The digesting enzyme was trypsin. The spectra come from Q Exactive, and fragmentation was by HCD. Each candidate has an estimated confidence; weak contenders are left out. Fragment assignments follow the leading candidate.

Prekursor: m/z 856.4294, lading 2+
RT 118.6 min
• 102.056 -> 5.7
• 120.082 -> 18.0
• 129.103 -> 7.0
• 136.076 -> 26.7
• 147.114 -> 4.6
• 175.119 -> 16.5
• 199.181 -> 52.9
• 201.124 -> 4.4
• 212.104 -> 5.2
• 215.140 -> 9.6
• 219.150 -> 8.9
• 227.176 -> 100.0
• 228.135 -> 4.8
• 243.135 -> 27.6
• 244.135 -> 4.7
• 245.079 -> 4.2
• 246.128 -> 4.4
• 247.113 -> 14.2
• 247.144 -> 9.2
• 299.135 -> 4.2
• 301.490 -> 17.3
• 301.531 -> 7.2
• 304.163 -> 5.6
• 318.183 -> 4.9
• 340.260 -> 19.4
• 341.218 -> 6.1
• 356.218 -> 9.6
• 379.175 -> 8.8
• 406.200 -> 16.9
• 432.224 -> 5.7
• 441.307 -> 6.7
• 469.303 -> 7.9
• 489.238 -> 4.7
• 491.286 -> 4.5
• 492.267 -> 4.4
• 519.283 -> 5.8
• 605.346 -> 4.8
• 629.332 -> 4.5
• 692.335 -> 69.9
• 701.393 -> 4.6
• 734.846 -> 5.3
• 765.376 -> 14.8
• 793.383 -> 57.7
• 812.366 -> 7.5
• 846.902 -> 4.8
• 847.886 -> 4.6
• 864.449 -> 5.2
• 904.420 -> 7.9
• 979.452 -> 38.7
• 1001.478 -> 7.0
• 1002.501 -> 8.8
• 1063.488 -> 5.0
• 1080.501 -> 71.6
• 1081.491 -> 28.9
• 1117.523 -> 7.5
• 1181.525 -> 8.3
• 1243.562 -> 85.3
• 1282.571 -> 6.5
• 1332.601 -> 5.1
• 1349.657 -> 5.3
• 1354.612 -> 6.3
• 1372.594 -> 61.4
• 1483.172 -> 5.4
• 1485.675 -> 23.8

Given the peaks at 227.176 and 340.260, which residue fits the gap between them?
The residue mass of leucine or isoleucine (L/I) is 113.084, which matches the gap of 113.084.

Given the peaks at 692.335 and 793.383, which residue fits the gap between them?
The difference is 101.048, which corresponds to threonine (T), residue mass 101.048.

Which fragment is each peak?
{"102.056": "immonium E", "136.076": "immonium Y", "175.119": "y1", "199.181": "a2", "215.140": "int(LE-CO)", "227.176": "b2", "243.135": "int(LE)", "304.163": "y2", "340.260": "b3", "356.218": "int(LLE)", "406.200": "int(LEY)", "432.224": "y3", "441.307": "a4", "469.303": "b4", "519.283": "int(LLEY)", "692.335": "y5", "734.846": "y11-NH3 2+", "793.383": "y6", "979.452": "y7", "1002.501": "b8-H2O", "1063.488": "y8-NH3", "1080.501": "y8", "1243.562": "y9", "1354.612": "y10-H2O", "1372.594": "y10", "1485.675": "y11"}

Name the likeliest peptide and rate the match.
LLLEYTE[+57.0215]TPYQER
Match confidence: high, 90%